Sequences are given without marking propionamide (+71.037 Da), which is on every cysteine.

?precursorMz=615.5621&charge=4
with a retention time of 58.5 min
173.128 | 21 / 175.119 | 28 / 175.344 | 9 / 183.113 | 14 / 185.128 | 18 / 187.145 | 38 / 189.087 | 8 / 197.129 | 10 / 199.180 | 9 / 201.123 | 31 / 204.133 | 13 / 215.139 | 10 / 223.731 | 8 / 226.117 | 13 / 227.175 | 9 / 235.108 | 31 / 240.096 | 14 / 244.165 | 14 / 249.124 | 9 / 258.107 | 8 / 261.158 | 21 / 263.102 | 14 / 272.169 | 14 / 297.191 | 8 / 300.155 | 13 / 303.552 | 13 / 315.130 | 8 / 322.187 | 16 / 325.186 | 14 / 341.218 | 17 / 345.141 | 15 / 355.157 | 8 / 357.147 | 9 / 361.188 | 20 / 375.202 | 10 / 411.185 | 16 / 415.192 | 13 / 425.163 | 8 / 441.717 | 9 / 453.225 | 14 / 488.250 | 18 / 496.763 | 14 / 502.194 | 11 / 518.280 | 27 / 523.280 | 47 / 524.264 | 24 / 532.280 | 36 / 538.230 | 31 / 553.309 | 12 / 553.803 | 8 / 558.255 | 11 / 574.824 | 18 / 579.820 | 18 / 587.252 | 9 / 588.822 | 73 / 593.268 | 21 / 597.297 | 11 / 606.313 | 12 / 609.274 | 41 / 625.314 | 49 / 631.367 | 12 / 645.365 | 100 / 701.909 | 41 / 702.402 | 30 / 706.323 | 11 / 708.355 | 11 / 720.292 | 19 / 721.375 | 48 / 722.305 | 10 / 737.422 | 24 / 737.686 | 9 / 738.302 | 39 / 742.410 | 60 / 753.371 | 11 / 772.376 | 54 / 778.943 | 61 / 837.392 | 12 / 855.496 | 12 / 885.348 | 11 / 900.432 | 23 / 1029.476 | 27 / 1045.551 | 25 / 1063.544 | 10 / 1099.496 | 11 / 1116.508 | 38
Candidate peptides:
* LADLIERDHLLLATM[Oxidation]EAM[Dioxidation]NGGK (0.90)
Share of listed intensity explained: 37%; Cleavages seen: 14 of 21; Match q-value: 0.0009; Order taken from the database: L1-A2, L4-H9, G21-K22
Fragment ions: b2 at 185.128, y2 at 204.133, y3 at 261.158, b3 at 300.155, y4 at 375.202, b9-H2O(2+) at 523.280, b9(2+) at 532.280, y5 at 538.230, b10-H2O(2+) at 579.820, b10(2+) at 588.822, y6 at 609.274, b11(2+) at 645.365, b12(2+) at 701.909, y7-H2O at 720.292, b13(2+) at 737.422, y7 at 738.302, b14-H2O(2+) at 778.943, y8 at 885.348, b9-H2O at 1045.551, b9 at 1063.544

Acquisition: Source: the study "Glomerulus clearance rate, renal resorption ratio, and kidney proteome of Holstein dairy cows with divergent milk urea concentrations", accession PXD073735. The sample is from Bos taurus. Recorded for this sample: strain: German Holstein; material: kidney cortex and medulla; medium: total mixed ration, 15% crude protein. Proteolysis was carried out with trypsin. Which instrument? Q Exactive HF.